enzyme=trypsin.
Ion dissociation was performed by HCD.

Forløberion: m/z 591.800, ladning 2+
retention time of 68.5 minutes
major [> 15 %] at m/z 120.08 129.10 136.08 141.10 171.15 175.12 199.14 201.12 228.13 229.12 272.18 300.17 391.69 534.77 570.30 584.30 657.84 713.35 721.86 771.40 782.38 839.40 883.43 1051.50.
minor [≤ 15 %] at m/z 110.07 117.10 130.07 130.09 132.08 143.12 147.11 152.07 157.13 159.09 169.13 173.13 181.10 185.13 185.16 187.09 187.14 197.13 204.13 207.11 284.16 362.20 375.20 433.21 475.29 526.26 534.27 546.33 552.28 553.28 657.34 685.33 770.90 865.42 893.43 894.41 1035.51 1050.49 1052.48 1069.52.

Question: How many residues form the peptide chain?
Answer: Number of residues: 9.

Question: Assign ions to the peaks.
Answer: {"120.08": "F immonium", "159.09": "W immonium", "175.12": "y_1", "272.18": "a_2", "300.17": "b_2", "391.69": "y_6^2", "433.21": "y_7-18^2", "570.30": "y_4", "685.33": "y_5", "782.38": "y_6", "865.42": "y_7-18", "883.43": "y_7", "1051.50": "y_8-18", "1052.48": "y_8-17"}

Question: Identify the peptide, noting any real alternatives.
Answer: {"IWTPDTFFR": "very high"}

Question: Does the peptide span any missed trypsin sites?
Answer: No missed cleavages.

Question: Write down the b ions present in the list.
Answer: b2.

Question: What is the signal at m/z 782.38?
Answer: m/z 782.38 = y_6; the last 6 residues (PDTFFR), charge 1+.

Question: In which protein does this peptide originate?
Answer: Gamma-aminobutyric acid receptor subunit alpha-6 (GABRA6, Q16445, Homo sapiens), residues 111 to 119; the same sequence is also encoded elsewhere (other genes: 2).